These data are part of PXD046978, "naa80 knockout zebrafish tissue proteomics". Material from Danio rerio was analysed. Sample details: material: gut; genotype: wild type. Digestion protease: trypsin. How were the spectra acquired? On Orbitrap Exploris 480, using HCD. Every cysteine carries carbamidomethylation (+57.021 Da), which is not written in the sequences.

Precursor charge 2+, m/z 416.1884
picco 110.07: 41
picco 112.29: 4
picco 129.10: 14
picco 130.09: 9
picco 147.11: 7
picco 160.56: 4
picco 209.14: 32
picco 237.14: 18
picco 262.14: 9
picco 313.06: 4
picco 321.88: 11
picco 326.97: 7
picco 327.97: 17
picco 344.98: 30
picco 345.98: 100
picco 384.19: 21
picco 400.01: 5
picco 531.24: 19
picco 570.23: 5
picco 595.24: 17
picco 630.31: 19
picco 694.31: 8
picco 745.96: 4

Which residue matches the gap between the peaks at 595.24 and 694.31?
Delta = 99.07; match: valine (V) (residue mass 99.07).

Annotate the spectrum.
110.07 [imm H], 129.10 [y1-H2O], 130.09 [y1-NH3], 147.11 [y1], 209.14 [a2], 237.14 [b2], 262.14 [y2], 384.19 [precursor-CH4SO(2+)], 531.24 [y5-CH4SO], 570.23 [b5], 595.24 [y5], 630.31 [y6-CH4SO], 694.31 [y6]

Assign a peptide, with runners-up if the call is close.
HVGM[Oxidation]EDK
Reliability: confident, 98%
Could also be: -

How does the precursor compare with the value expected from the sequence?
A theoretical m/z of 416.1869 puts the error at +3.6 ppm.

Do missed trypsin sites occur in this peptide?
None present.